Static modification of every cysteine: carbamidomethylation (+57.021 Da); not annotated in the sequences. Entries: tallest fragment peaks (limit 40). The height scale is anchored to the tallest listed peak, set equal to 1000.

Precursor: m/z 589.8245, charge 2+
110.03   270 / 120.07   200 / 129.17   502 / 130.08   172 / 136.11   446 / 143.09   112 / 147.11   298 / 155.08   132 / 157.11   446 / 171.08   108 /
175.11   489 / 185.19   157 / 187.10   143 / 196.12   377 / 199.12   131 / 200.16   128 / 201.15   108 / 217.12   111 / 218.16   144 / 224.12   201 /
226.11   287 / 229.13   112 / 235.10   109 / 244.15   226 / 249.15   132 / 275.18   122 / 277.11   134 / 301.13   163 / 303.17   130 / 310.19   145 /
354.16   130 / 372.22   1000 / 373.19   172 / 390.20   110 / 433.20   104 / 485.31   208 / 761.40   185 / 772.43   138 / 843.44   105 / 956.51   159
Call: SSSGVYLLPGAK
Est. probability: 0.99
Lower-ranked matches: none in contention
Modifications: none
Chemical formula: C53H87N13O17
Calculated mass: 1177.6343 Da
Precursor error: +0.1 ppm
Backbone bonds with an ion: 6 of 11
Taxon: Escherichia coli
Residues the ladder does not order: S3-V5, Y6-L7, A11-K12
Annotation: {"y4": 372.22, "y1-H2O": 129.17, "b2": 175.11, "imm Y": 136.11, "b2-H2O": 157.11, "y1 or a2": 147.11, "b3-H2O": 244.15, "y5": 485.31, "y7": 761.40, "y4 M+1": 373.19, "b4-H2O": 301.13, "y2": 218.16, "y4-H2O": 354.16, "y3": 275.18, "a5": 390.20}

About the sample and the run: The sample material stems from Escherichia coli. Sample conditions: material: cells. The peptides come from proteins digested with trypsin. Instrument of acquisition: Orbitrap Fusion Lumos. Fragment tolerance: 0.5 m/z.